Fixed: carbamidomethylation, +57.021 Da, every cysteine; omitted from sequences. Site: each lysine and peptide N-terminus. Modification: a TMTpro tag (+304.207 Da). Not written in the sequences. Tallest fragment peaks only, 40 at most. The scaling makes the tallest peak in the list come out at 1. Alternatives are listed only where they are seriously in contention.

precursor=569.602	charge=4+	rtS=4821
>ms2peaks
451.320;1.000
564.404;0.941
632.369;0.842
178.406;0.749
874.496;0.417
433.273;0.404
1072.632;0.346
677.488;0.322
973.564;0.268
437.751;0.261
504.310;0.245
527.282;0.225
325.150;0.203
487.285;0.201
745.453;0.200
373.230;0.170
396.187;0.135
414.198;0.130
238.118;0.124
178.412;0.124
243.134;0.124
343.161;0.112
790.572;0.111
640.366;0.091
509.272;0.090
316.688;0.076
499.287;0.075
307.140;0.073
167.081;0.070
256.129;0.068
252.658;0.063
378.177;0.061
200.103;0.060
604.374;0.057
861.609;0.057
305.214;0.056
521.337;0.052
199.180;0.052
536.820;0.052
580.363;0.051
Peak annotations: y1 451.320, y2 564.404, y3 677.488, y4 790.572, y5 861.609, b1 433.273, b2 504.310, b3 632.369, b4 745.453, b5 874.496, b6 973.564, b7 1072.632, b2-NH3 487.285, a3 604.374, internal AQ 200.103, internal PSA-H2O 238.118, internal IE 243.134, internal PSA 256.129, internal PSAS 343.161, internal PSASA 414.198, internal PSASAL 527.282, intact tag 305.214
Top candidate: QAQIEVVPSASALIIK
Confidence: very high, 99%
Chemical formula: C91[13C]14H181N21[15N]4O29
Matched intensity: 72%
Bonds covered: 12 of 15
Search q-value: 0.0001
Taxon: Homo sapiens
Residues the ladder does not order: P8-S11

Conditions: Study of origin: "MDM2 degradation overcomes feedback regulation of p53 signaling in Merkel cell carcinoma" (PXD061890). Biological source: Homo sapiens. Digested with trypsin. The instrument in this experiment was Orbitrap Fusion Lumos; ions were fragmented by HCD.